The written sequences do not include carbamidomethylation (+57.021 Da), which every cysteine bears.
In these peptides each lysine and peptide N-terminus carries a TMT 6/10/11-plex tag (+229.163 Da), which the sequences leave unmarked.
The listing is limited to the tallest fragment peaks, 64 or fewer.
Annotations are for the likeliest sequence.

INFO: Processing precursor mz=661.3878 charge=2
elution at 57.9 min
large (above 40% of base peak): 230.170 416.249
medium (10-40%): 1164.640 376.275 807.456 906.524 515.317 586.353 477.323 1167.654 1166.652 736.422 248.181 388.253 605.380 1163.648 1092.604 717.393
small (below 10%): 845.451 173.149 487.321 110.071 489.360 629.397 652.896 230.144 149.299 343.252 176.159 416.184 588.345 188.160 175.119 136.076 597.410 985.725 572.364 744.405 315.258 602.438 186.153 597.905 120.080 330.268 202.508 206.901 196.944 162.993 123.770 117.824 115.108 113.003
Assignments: y(1) = 376.28; y(2) = 477.32; y(3) = 605.38; y(4) = 736.42; y(5) = 807.46; y(6) = 906.52; b(1) = 416.25; b(2) = 515.32; b(3) = 586.35; b(4) = 717.39; b(5) = 845.45; a(1) = 388.25; a(2) = 487.32; intact tag = 230.17
Candidate peptides:
* WVAMQTK: 0.99
Modified residues: only the fixed ones | Chemical formula: C55[13C]8H102N12[15N]2O14S | Error: -1.5 ppm | Explained intensity: 61% | Bond coverage: 6 of 6 | From protein: Cytochrome c oxidase subunit 4 isoform 1, mitochondrial (Cox4i1, P19783) | Protein positions: 137-143 | Species: Mus musculus | Measured neutral mass: 1320.761 Da

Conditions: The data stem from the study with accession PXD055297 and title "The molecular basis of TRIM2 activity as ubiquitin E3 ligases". Species in the dataset: Homo sapiens and Mus musculus. Sample details: method: TMT isobaric labelling, high pH reversed-phase fractionation, nanoLC-MS/MS DDA; fraction: fraction 7. The proteins underwent trypsin digestion. Peptide fragmentation: HCD.